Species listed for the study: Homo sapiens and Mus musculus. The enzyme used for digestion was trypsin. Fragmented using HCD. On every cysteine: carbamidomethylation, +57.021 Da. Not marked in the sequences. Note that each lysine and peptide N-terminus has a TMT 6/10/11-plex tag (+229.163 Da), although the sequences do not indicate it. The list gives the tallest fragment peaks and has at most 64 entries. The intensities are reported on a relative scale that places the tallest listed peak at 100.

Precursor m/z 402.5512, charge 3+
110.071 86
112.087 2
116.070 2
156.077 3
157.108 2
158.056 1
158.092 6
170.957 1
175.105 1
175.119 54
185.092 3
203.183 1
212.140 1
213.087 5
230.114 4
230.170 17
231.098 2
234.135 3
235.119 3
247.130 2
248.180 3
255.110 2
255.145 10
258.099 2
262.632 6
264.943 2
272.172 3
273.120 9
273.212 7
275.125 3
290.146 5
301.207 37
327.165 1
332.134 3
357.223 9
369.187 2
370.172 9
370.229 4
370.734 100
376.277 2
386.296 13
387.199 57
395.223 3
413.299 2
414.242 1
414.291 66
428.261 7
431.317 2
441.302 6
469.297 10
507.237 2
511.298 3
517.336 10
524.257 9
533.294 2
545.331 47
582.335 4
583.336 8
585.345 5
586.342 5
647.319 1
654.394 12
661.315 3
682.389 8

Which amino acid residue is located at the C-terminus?
That is arginine (R).

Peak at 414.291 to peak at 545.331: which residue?
A gap of 131.040 fits methionine (M), residue mass 131.040.

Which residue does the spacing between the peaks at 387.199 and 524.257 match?
Subtraction gives 137.058, which matches the residue mass of histidine (H) (137.059).

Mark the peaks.
y(1)+ (175.119) | y(2)+ (290.146) | y(3)+ (387.199) | y(4)+ (524.257) | y(4)++ (262.632) | y(5)+ (661.315) | b(1)+ (301.207) | b(2)+ (414.291) | b(3)+ (545.331) | b(4)+ (682.389) | y(1)-H2O+ (157.108) | y(1)-NH3+ (158.092) | y(2)-NH3+ (273.120) | y(3)-H2O+ (369.187) | y(3)-NH3+ (370.172) | a(1)+ (273.212) | a(2)+ (386.296) | a(3)+ (517.336) | a(4)+ (654.394) | internal-PD-CO (185.092) | internal-PD (213.087) | internal-HP (235.119) | internal-HH-CO (247.130) | internal-HH (275.125) | imm H (110.071) | imm R-NH3 (112.087) | cleaved tag (230.170)

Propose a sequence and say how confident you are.
ALMHHPDR (99%)

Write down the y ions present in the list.
y1, y2, y3, y4 and y5.

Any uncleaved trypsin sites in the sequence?
Missed cleavages: none.